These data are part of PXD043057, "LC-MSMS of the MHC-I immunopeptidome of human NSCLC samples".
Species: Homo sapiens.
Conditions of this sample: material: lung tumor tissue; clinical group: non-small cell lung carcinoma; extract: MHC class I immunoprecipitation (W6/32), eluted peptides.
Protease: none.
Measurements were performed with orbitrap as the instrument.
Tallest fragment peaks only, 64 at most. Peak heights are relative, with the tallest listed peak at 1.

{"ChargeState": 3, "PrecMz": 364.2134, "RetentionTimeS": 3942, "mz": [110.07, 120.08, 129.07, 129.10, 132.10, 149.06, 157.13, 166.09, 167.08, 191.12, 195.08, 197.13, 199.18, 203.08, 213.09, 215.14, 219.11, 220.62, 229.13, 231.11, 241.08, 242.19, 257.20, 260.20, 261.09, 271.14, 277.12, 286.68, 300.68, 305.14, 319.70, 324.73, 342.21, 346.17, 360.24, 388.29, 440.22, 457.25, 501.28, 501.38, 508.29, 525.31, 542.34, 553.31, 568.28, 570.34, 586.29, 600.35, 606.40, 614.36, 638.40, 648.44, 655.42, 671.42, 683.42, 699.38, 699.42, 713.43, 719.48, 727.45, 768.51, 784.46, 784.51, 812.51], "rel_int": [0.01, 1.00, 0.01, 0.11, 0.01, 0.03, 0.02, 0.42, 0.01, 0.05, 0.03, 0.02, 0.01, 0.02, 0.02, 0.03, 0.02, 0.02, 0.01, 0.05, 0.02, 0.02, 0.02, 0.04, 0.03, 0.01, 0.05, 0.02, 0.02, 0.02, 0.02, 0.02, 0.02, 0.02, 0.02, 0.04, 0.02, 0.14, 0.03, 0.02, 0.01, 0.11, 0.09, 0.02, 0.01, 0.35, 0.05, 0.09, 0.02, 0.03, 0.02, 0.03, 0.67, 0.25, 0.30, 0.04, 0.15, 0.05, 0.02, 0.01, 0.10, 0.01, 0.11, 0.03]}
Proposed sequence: KRGDLIIEF
Confidence: 99%
Molecular formula: C50H83N13O14 | Error: +0.1 ppm | Share of listed intensity explained: 61% | Bond coverage: 4 of 8 | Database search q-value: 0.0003 | From protein: DnaJ homolog subfamily B member 1 (DNAJB1, P25685) | Precursor neutral mass: 1089.618 Da | Order not shown by the fragments: K1-D4, I7-E8
Fragment matches:
* 120.08 = F immonium
* 166.09 = y1+
* 220.62 = b4-NH3++
* 229.13 = b4++
* 277.12 = y2-H2O+
* 342.21 = b6++
* 440.22 = b4-NH3+
* 457.25 = b4+
* 542.34 = a5+
* 553.31 = b5-NH3+
* 570.34 = b5+
* 655.42 = a6+
* 683.42 = b6+